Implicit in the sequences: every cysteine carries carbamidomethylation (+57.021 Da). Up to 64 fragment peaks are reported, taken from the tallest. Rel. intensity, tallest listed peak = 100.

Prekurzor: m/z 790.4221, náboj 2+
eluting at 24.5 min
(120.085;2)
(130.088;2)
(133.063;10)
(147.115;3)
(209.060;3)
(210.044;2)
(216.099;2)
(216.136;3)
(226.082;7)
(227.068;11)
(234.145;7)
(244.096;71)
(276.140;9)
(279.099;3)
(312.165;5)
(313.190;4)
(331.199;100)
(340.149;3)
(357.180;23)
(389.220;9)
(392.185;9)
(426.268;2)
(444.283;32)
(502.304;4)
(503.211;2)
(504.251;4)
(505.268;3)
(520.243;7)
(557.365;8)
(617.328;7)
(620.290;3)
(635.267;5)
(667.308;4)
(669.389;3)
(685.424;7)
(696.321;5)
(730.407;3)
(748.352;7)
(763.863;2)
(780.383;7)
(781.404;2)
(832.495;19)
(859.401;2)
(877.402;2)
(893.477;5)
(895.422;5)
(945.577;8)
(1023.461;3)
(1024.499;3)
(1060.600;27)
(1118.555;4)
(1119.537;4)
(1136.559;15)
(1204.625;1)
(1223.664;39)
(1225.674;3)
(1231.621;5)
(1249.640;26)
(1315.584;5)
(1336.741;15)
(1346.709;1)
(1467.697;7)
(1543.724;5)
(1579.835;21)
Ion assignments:
y1 +K	147.115
y2 +S	234.145
y3 +P	331.199
y4 +L	444.283
y5 +L	557.365
y6 +Q	685.424
y7 +F	832.495
y8 +I	945.577
y9 +D	1060.600
y10 +Y	1223.664
y11 +I	1336.741
b2 +DQ	244.096
b3 +I	357.180
b4 +Y	520.243
b5 +D	635.267
b6 +I	748.352
b7 +F	895.422
b8 +Q	1023.461
b9 +L	1136.559
b10 +L	1249.640
b11 +P	1346.709
y1-NH3	130.088
y2-H2O	216.136
y3-H2O	313.190
y4-H2O	426.268
b2-H2O	226.082
b2-NH3	227.068
b3-NH3	340.149
b4-NH3	503.211
b7-H2O	877.402
b9-H2O	1118.555
b9-NH3	1119.537
b10-H2O	1231.621
a2	216.099
p-H2O++	781.404
p	1579.835
internal-YD	279.099
internal-IFQ	389.220
internal-IYD	392.185
internal-IFQL	502.304
internal-IYDI	505.268
Proposed sequence: DQIYDIFQLLPSK
ID confidence: firm, 99%
Theoretical neutral mass: 1578.8294 Da; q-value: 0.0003; Observed mass: 1578.830 Da; Order not shown by the fragments: D1-Q2

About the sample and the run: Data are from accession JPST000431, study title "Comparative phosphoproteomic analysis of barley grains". Conditions of this sample: organism: Hordeum vulgare; material: seed embryo; extract: phosphopeptide enrichment (HAMMOC). Enzyme: trypsin. Spectrometer: TripleTOF 5600.